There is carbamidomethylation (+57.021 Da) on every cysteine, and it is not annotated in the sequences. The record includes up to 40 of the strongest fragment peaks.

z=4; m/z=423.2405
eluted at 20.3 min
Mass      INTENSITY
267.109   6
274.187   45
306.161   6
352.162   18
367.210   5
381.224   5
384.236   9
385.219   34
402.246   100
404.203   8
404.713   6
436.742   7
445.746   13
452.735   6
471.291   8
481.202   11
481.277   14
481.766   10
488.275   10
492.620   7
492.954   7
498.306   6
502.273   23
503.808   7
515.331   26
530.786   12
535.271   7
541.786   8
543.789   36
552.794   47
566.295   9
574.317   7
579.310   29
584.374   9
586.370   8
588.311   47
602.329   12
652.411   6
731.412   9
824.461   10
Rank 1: DVHELGRPVTALQVR (99%)
Share of listed intensity explained: 71% | Protein: Phosphoribosylformylglycinamidine synthase (purL, Q1D9V4) | Species: Myxococcus xanthus | Measured neutral mass: 1688.933 Da
Matched peaks:
267.109  int. HE
274.187  y2
352.162  b3
384.236  y3-H2O
385.219  y3-NH3
402.246  y3
452.735  b8(2+)
481.202  b4
492.620  y13(3+)
492.954  y13(3+) 13C
498.306  y4-NH3
502.273  b9(2+)
515.331  y4
543.789  b10-H2O(2+)
552.794  b10(2+)
579.310  b11-H2O(2+)
586.370  y5
588.311  b11(2+)

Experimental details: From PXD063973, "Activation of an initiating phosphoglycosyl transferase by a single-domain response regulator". Species of origin: Myxococcus xanthus DK 1622. Recorded for this sample: strain: DK1622 background; material: cells. Proteolysis was carried out with trypsin. For these measurements the instrument was Orbitrap Exploris 480 and fragmentation was done by HCD.